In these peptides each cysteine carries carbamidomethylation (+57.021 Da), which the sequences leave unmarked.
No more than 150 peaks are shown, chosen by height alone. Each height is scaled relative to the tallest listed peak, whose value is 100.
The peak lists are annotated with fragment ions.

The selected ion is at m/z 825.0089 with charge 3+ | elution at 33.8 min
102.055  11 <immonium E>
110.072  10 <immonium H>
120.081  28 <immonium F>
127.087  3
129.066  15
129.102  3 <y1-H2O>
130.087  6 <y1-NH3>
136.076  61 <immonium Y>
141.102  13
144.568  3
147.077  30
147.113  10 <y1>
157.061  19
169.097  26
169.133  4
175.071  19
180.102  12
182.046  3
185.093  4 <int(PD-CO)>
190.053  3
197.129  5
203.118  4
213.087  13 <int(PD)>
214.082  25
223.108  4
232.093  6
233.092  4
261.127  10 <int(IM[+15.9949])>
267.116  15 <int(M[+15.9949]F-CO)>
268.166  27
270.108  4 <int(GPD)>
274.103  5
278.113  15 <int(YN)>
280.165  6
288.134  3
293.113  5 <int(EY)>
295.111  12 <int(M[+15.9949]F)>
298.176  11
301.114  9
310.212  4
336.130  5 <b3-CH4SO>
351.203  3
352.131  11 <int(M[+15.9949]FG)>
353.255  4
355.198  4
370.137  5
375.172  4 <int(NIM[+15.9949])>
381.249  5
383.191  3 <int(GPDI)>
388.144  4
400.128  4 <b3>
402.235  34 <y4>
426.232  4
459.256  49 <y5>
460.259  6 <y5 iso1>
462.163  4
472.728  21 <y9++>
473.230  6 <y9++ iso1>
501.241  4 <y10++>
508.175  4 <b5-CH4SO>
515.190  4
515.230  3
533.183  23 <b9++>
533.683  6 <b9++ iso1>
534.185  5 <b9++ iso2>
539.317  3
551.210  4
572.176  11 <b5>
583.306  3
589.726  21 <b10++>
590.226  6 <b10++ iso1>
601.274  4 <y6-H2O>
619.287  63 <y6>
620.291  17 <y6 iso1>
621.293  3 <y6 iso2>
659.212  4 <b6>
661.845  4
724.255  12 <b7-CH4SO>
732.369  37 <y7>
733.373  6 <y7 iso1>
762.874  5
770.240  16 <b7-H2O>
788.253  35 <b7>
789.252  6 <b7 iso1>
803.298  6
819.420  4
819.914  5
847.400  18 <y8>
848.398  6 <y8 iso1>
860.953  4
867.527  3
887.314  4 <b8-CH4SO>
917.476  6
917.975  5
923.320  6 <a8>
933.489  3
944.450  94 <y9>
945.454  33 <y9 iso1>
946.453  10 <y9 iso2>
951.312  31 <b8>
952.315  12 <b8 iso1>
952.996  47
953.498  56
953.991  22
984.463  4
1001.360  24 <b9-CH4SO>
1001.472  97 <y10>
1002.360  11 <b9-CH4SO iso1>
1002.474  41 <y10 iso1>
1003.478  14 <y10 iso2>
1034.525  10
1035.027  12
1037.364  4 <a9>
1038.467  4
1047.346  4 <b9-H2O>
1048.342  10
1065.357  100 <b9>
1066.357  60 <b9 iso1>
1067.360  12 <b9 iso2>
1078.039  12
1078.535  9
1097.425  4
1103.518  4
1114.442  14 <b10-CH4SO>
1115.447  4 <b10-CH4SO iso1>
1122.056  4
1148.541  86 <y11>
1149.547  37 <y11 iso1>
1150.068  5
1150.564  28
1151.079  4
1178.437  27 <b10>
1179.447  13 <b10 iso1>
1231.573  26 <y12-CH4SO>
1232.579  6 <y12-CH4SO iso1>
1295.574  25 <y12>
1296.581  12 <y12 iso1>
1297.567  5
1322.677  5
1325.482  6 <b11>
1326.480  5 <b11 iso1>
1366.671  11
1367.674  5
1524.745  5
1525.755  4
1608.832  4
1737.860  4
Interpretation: DM[+15.9949]HGDSEYNIM[+15.9949]FGPDICGPGTK, probability 0.99
Modified residues: oxidation on M2 and oxidation on M11 | Molecular formula: C103H153N27O38S3 | Precursor error: +0.7 ppm | Explained intensity: 70% | Backbone bonds with an ion: 16 of 21 | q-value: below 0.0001 | Protein match: Calreticulin (Calr, P14211) | Position in protein: 121-142 | Species: Mus musculus | Precursor neutral mass: 2472.005 Da | Order not shown by the fragments: D1-H3, G4-D5, P19-T21

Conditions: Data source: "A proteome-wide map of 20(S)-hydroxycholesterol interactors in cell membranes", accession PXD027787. The sample under study is from Mus musculus. Sample details: strain: NIH3T3; material: cell lysate; extract: biotinylated 20(S)-hydroxycholesterol probe pulldown. Proteolysis: trypsin. MS/MS fragmentation: HCD.